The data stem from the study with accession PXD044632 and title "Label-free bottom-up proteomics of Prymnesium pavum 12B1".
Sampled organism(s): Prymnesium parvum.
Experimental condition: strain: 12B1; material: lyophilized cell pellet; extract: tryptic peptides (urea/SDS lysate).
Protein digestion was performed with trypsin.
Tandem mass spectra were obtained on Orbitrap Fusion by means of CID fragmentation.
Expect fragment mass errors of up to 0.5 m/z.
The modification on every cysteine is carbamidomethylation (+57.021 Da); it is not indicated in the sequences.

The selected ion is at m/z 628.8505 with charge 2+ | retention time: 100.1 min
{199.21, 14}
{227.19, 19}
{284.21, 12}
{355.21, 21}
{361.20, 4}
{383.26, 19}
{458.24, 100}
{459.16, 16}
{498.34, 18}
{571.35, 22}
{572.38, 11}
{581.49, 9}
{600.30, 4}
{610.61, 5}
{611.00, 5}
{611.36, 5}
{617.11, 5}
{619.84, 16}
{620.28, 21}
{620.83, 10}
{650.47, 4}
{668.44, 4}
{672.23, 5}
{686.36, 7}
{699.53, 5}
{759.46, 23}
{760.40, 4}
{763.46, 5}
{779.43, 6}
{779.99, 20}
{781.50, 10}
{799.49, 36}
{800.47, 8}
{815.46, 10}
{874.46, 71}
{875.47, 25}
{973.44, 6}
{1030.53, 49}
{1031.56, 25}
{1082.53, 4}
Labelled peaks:
ion	m/z
y(2)	361.20
y(3)	458.24
y(4)	571.35
y(6)	759.46
y(7)	874.46
y(8)	973.44
y(9)	1030.53
b(2)	227.19
b(3)	284.21
b(4)	383.26
b(5)	498.34
b(7)	686.36
b(8)	799.49
b(10)	1082.53
b(7)-18	668.44
b(8)-18	781.50
a(2)	199.21
a(4)	355.21
precursor-18(2+)	619.84
y(3) isotope	459.16
y(4) isotope	572.38
y(6) isotope	760.40
b(8) isotope	800.47
y(7) isotope	875.47
y(9) isotope	1031.56
Peptide candidates:
* LLGVDSTLPWR (almost certain, 99%)
Formula: C58H93N15O16 | Share of listed intensity explained: 82% | Source protein: Enoyl reductase (ER) domain-containing protein (AB1Y20_015455, A0AB34JYF5) | Protein positions: 300-310 | Residues whose order the peaks leave open: S6-T7